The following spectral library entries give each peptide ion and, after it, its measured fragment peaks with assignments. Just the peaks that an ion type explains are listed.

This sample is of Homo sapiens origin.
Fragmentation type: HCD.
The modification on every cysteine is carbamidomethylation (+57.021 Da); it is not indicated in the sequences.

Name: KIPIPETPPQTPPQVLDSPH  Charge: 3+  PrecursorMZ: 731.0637
110.07 ... 170 (immonium H);
156.08 ... 340 (y1);
183.15 ... 236 (int IP-28);
199.11 ... 49 (int TP);
211.14 ... 215 (int IP);
226.12 ... 114 (int PQ);
227.10 ... 111 (int PE);
235.12 ... 150 (y2-18);
242.19 ... 180 (b2);
253.13 ... 225 (y2);
310.14 ... 57 (int PET-18);
323.17 ... 228 (int PPQ);
328.15 ... 231 (int PET);
340.16 ... 232 (y3);
424.22 ... 44 (int TPPQ);
424.33 ... 125 (a4);
435.30 ... 184 (b4-17);
452.32 ... 545 (b4);
455.19 ... 150 (y4);
495.26 ... 454 (y9^2);
538.29 ... 158 (int PIPET);
553.30 ... 47 (int PQVLD);
568.27 ... 187 (y5);
667.34 ... 197 (y6);
678.41 ... 54 (b6);
706.86 ... 52 (y13^2);
761.46 ... 55 (b7-18);
762.44 ... 43 (b7-17);
778.37 ... 61 (y7-17);
779.47 ... 403 (b7);
795.39 ... 50 (y7);
876.52 ... 45 (b8);
892.46 ... 509 (y8);
989.51 ... 999 (y9);
1073.54 ... 35 (y10-17);
1090.56 ... 186 (y10);
1101.64 ... 211 (b10);
1184.66 ... 166 (b11-18);
1202.68 ... 583 (b11);
1315.66 ... 56 (y12)
Assignment confidence: 0.99

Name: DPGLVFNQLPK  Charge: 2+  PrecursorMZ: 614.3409
120.08 ... 93 (immonium F);
129.10 ... 102 (y1-18);
130.09 ... 21 (y1-17);
143.12 ... 39 (int GL-28);
147.11 ... 94 (y1);
155.08 ... 73 (int PG);
171.11 ... 22 (int GL);
185.09 ... 307 (a2);
195.08 ... 29 (b2-18);
213.09 ... 470 (b2);
226.15 ... 72 (y2-18);
243.11 ... 112 (int NQ);
244.17 ... 612 (y2);
252.10 ... 195 (b3-18);
262.12 ... 31 (int FN);
268.17 ... 124 (int PGL);
270.11 ... 999 (b3);
339.24 ... 37 (y3-18);
355.20 ... 303 (a4);
357.25 ... 76 (y3);
367.23 ... 35 (int PGLV);
383.19 ... 316 (b4);
390.18 ... 193 (int FNQ);
454.27 ... 27 (a5);
464.25 ... 33 (b5-18);
482.26 ... 229 (b5);
485.31 ... 37 (y4);
489.25 ... 105 (int VFNQ);
503.26 ... 100 (int FNQL);
556.83 ... 72 (y10^2);
599.35 ... 191 (y5);
629.33 ... 22 (b6);
729.39 ... 26 (y6-17);
746.42 ... 673 (y6);
828.46 ... 27 (y7-17);
845.49 ... 806 (y7);
871.43 ... 37 (b8);
958.57 ... 144 (y8);
984.51 ... 34 (b9);
1015.59 ... 303 (y9)
Assignment confidence: 0.99

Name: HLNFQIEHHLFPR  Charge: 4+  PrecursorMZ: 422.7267
110.07 ... 398 (immonium H);
120.08 ... 999 (immonium F);
175.12 ... 123 (y1);
215.14 ... 34 (int IE-28);
223.16 ... 121 (a2);
243.13 ... 16 (int IE);
249.10 ... 94 (int EH-18);
251.15 ... 456 (b2);
255.15 ... 46 (y2-17);
267.11 ... 110 (int EH);
272.17 ... 344 (y2);
275.13 ... 54 (int HH);
276.13 ... 60 (int FQ);
347.18 ... 744 (b3-18);
362.19 ... 15 (int IEH-18);
365.19 ... 493 (b3);
380.19 ... 89 (int IEH);
386.16 ... 71 (int EHH-18);
403.73 ... 68 (y6^2);
404.17 ... 18 (int EHH);
419.24 ... 330 (y3);
459.24 ... 48 (y7-18^2);
468.25 ... 18 (y7^2);
484.27 ... 55 (a4);
494.25 ... 20 (b4-18);
512.26 ... 333 (b4);
517.26 ... 44 (int IEHH);
524.79 ... 97 (y8^2);
532.33 ... 332 (y4);
580.31 ... 81 (y9-17^2);
623.30 ... 42 (b5-17);
640.32 ... 172 (b5);
669.38 ... 416 (y5);
806.44 ... 69 (y6)
Assignment confidence: 0.99